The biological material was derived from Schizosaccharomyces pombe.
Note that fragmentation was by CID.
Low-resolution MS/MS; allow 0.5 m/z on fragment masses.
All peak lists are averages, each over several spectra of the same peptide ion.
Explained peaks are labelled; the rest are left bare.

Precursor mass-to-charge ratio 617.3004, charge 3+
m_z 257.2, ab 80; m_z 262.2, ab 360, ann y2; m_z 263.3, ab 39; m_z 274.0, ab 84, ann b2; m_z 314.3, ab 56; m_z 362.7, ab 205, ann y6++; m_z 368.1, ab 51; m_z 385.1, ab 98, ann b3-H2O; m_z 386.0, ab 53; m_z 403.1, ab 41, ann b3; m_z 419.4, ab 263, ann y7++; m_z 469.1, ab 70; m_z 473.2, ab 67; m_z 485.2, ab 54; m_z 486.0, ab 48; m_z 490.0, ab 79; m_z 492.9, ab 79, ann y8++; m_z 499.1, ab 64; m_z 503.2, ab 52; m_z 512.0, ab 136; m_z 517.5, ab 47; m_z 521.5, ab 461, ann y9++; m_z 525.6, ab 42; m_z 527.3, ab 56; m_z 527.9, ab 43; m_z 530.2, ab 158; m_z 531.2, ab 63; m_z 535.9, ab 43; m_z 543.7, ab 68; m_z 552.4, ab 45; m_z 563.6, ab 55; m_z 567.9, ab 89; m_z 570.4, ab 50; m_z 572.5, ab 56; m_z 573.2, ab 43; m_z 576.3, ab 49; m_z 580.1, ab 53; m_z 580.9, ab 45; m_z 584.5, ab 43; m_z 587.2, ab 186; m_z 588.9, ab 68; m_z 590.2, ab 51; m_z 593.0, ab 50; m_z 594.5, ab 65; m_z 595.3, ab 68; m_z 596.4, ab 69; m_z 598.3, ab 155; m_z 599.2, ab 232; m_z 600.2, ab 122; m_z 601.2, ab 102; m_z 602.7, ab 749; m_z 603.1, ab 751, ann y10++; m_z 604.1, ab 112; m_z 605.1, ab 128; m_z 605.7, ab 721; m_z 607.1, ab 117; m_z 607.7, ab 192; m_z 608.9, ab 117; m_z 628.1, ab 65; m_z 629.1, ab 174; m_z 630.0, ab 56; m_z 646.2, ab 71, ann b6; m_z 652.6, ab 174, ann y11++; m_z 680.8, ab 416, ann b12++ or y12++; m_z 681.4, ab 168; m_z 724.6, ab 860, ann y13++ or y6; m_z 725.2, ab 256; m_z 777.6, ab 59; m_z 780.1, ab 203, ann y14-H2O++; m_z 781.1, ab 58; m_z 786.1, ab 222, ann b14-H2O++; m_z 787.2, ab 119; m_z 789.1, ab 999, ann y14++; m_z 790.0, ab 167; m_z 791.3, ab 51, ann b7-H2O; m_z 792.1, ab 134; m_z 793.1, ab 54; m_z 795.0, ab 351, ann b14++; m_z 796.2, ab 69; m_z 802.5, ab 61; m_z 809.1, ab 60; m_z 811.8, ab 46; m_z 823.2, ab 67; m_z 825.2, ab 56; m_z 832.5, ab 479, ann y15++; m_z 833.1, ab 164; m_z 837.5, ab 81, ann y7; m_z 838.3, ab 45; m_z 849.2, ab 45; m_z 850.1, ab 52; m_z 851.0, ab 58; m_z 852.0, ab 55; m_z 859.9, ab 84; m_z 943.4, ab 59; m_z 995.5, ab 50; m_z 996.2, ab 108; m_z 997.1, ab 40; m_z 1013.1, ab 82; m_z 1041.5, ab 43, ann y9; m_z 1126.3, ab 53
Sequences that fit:
1. WSESGVYGFLPHLDSR (confident)
Elemental formula: C85H120N22O25
Matched intensity: 45%
Cleavages seen: 10 of 15
Protein: Protein rds1 (rds1, P53693)
Location: 169-184
Species: Schizosaccharomyces pombe